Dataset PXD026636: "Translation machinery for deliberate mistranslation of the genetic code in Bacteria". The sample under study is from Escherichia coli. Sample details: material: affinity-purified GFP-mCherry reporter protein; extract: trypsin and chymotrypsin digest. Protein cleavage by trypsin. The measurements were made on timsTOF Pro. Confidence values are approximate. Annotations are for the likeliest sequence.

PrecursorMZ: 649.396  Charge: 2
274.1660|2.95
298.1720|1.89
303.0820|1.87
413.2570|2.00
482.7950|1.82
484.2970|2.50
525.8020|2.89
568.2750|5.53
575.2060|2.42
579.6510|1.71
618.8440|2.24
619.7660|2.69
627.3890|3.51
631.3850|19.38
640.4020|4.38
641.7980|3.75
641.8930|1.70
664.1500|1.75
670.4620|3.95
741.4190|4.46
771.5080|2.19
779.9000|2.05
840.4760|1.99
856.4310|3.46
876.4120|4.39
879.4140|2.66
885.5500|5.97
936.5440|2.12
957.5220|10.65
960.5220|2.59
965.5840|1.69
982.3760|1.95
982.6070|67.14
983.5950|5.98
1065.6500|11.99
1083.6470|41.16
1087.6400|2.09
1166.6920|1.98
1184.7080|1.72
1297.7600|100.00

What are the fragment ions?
{"y6": 670.4620, "y7": 771.5080, "y8": 885.5500, "y9": 982.6070, "y10": 1083.6470, "y11": 1184.7080, "b7": 741.4190, "b8": 840.4760, "y9-NH3": 965.5840, "y9-H2O++": 482.7950, "y10-H2O": 1065.6500, "y11-H2O": 1166.6920, "b3-H2O": 298.1720, "b9-NH3": 936.5440, "prec-H2O++": 640.4020}

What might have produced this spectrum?
- LTTPNTIVLAVR: almost certain

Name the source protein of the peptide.
Murein tetrapeptide carboxypeptidase (ldcA, Q8XDJ8), residues 63 to 74.